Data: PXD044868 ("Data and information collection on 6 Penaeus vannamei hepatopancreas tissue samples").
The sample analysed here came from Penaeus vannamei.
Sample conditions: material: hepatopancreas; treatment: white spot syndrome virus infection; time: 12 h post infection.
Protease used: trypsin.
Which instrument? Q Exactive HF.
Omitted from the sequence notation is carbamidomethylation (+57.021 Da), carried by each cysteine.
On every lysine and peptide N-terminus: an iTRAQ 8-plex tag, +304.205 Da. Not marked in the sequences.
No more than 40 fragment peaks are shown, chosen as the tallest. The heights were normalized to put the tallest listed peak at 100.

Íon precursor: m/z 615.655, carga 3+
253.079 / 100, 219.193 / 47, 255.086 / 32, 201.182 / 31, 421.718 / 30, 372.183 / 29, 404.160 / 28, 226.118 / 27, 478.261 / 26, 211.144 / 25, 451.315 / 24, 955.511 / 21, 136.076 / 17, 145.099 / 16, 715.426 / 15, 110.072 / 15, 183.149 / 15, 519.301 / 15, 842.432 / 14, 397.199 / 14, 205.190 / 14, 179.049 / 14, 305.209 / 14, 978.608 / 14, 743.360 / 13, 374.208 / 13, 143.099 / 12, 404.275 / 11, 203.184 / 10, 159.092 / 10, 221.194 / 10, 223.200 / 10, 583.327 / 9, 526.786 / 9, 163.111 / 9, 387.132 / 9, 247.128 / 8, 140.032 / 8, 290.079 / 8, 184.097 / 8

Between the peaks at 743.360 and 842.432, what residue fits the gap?
Peak-to-peak difference 99.072; matches valine (V), residue mass 99.068.

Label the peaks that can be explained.
* 110.07 = immonium H
* 136.08 = immonium Y
* 179.05 = y1
* 290.08 = y2-NH3
* 372.18 = b4(2+)
* 374.21 = PLY internal
* 387.13 = y3-NH3
* 404.16 = y3
* 421.72 = b5(2+)
* 478.26 = b6(2+)
* 526.79 = b7(2+)
* 583.33 = b8(2+)
* 743.36 = b4
* 842.43 = b5
* 955.51 = b6

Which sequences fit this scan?
EGDHVIPLYIPQC, 99%